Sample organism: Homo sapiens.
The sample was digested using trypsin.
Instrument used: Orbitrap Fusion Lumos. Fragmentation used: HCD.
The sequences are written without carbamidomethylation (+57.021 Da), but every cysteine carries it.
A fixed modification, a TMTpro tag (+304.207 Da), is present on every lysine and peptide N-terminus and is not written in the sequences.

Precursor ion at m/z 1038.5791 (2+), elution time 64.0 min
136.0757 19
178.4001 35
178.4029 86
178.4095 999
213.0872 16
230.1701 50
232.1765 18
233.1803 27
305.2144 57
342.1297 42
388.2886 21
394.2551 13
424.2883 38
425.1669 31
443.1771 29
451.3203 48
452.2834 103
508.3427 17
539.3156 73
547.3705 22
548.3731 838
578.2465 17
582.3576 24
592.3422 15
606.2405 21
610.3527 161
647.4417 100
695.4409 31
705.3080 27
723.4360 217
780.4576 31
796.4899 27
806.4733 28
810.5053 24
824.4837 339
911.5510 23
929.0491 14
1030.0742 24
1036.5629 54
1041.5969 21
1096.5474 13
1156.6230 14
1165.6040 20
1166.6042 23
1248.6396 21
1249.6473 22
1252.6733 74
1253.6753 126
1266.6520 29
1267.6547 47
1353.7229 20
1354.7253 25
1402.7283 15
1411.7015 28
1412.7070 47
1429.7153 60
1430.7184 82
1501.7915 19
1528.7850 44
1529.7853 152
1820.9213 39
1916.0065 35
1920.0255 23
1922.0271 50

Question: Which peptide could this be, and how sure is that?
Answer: FSALTPDETYVPK
Confidence: 99%

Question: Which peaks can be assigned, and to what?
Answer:
136.0757 Y immonium
213.0872 int PD
305.2144 cleaved tag
342.1297 int PDE
424.2883 a1
443.1771 int TPDE
451.3203 y1
452.2834 b1
539.3156 b2
548.3731 y2
582.3576 a3
592.3422 b3-18
606.2405 int PDETY
610.3527 b3
647.4417 y3
695.4409 a4
705.3080 int PDETYV
723.4360 b4
796.4899 a5
806.4733 b5-18
810.5053 y4
824.4837 b5
911.5510 y5
1030.0742 parent-17^2
1036.5629 b7
1165.6040 b8
1166.6042 b8 isotope
1248.6396 b9-18
1249.6473 b9-18 isotope
1252.6733 y8
1266.6520 b9
1353.7229 y9
1354.7253 y9 isotope
1411.7015 b10-18
1412.7070 b10-18 isotope
1429.7153 b10
1430.7184 b10 isotope
1528.7850 b11

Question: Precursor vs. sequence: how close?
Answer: Error in ppm: 0.0 (calculated m/z 1038.5791).